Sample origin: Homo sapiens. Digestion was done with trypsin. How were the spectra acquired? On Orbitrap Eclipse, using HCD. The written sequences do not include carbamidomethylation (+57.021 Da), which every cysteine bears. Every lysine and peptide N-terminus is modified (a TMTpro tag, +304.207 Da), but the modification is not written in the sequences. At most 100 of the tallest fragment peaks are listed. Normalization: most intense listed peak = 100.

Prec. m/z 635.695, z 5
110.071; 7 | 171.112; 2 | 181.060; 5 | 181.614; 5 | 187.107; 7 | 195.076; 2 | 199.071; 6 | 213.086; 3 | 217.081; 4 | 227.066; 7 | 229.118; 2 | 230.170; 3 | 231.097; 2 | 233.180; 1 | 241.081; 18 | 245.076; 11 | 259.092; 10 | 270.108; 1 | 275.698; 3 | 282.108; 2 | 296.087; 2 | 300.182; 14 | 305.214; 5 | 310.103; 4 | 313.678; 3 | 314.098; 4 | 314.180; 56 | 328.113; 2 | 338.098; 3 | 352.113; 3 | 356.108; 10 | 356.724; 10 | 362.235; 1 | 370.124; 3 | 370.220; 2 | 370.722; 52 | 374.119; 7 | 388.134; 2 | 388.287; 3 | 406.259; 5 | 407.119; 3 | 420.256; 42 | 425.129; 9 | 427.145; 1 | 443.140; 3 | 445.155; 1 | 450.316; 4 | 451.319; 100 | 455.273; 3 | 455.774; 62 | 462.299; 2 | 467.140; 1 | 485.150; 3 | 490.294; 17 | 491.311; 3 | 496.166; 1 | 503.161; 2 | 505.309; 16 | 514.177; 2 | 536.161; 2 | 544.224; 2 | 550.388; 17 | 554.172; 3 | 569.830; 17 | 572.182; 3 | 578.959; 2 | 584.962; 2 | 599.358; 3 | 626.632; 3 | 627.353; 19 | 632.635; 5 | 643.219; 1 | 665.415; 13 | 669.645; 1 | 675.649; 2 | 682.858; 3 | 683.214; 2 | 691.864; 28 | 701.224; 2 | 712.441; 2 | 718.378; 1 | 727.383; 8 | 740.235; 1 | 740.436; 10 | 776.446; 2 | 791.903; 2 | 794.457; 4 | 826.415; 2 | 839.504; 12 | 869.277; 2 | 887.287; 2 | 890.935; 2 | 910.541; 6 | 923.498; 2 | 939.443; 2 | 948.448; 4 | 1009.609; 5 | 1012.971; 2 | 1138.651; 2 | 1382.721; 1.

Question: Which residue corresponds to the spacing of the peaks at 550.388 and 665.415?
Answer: A gap of 115.027 fits aspartate (D), residue mass 115.027.

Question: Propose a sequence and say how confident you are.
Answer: GQHLVAVEEDAES(+79.97)EDEEEEDVK
P(correct): 99%

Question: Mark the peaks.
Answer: 451.319: y1 | 455.774: b6^2+ | 314.180: b3^2+ | 370.722: b4^2+ | 420.256: b5^2+ | 691.864: b10^2+ | 627.353: b3 | 241.081: EE-H2O internal | 490.294: b2 | 550.388: y2 | 569.830: b8^2+ | 505.309: b7^2+ | 665.415: y3 | 839.504: b5 | 245.076: ED internal | 356.108: EED-H2O internal | 740.436: b4 | 259.092: EE internal | 727.383: b11^2+ | 110.071: immonium H | 374.119: EED internal | 227.066: ED-H2O internal | 910.541: b6 | 1009.609: b7 | 305.214: tag ion | 794.457: y4 | 217.081: ED-CO internal | 948.448: b15-H3PO4^2+ | 599.358: a3 | 370.124: EEE-H2O internal | 275.698: y2^2+ | 682.858: b10-H2O^2+ | 231.097: EE-CO internal | 712.441: a4 | 826.415: b13-H3PO4^2+ | 791.903: b12^2+ | 1012.971: b16-H3PO4^2+ | 923.498: y5 | 503.161: EDEE internal | 388.134: EEE internal | 462.299: a2 | 890.935: b14-H3PO4^2+ | 1138.651: b8 | 229.118: VE internal | 776.446: y4-H2O | 171.112: VA internal | 362.235: b1 | 445.155: EEDA internal | 718.378: b11-H2O^2+ | 1382.721: b10

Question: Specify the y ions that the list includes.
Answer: y1, y2, y3, y4 and y5.

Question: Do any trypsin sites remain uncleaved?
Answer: No missed cleavages.

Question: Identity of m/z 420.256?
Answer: That's b5^2+ at m/z 420.256, in other words the first 5 residues (GQHLV), charge 2+.

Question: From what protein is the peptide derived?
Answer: Nucleophosmin (NPM1, P06748), residues 113 to 134.